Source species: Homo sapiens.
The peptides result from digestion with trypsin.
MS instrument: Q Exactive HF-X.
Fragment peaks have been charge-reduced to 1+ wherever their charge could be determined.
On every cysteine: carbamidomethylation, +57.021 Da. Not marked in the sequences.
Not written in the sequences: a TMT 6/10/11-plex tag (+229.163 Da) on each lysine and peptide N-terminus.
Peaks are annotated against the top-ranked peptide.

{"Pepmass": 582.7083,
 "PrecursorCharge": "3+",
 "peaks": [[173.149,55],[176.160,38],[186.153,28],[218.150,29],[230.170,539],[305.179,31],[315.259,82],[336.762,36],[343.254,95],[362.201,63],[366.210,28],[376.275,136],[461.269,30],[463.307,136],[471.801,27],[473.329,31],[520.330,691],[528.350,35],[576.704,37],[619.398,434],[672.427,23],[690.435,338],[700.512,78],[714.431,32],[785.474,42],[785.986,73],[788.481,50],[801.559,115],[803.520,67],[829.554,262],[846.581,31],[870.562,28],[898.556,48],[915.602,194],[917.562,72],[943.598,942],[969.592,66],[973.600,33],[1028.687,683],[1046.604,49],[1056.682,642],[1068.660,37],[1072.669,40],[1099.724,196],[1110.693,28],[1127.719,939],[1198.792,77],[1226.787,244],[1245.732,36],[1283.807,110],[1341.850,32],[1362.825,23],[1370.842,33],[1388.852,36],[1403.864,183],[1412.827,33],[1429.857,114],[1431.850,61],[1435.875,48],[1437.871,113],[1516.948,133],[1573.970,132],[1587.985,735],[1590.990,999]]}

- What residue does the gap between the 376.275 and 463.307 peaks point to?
  A residue mass of 87.032, that of serine (S), matches the observed gap of 87.032.

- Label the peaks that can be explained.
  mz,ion
376.275,y1
463.307,y2
520.330,y3
619.398,y4
690.435,y5
803.520,y6
917.562,y7
1046.604,y8
1403.864,y9
343.254,b1
700.512,b2
829.554,b3
943.598,b4
1056.682,b5
1127.719,b6
1226.787,b7
1283.807,b8
1370.842,b9
672.427,y5-H2O
1110.693,b6-NH3
315.259,a1
801.559,a3
915.602,a4
1028.687,a5
1099.724,a6
1198.792,a7
576.704,prec-H2O(3+)
714.431,internal KENL
230.170,intact tag

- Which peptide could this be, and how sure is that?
  #1 IKENLAVGSK, very strong